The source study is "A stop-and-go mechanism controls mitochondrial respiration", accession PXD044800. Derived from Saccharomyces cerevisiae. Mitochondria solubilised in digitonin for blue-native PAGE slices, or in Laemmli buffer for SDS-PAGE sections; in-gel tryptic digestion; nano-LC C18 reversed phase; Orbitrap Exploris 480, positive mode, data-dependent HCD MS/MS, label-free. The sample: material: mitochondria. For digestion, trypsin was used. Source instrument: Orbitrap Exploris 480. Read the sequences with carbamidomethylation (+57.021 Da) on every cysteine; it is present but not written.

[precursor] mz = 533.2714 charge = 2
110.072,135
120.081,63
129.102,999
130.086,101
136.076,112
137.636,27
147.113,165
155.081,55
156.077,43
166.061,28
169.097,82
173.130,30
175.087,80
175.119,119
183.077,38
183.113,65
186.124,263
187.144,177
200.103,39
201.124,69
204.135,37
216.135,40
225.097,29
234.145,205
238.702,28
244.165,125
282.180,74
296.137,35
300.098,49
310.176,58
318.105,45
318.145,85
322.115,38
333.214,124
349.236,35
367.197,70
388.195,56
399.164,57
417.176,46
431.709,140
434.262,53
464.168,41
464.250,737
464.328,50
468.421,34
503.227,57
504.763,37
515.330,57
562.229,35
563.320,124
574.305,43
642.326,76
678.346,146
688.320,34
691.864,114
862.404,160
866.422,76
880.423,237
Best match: GKW(ox)DVPGYK
Match probability: 90%
Other candidates: none
PTMs: oxidation on W3
Elemental formula: C50H72N12O14
Calculated monoisotopic mass: 1064.5291 Da
Backbone bonds with an ion: 8 of 8
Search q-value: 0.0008
Species: Saccharomyces cerevisiae
Precursor neutral mass: 1064.528 Da
Stretches of unproven order: none
Peak identities: y1-H2O at 129.10, y1-NH3 at 130.09, imm(Y) at 136.08, y1 at 147.11, PG internal at 155.08, b2-NH3 at 169.10, b2 at 186.12, y2 at 310.18, PGY internal at 318.15, y3 at 367.20, b3 at 388.20, W(ox)DV internal at 417.18, y7-H2O++ at 431.71, y4 at 464.25, b4 at 503.23, y8++ at 504.76, y5 at 563.32, y6 at 678.35, y7-H2O at 862.40, y7 at 880.42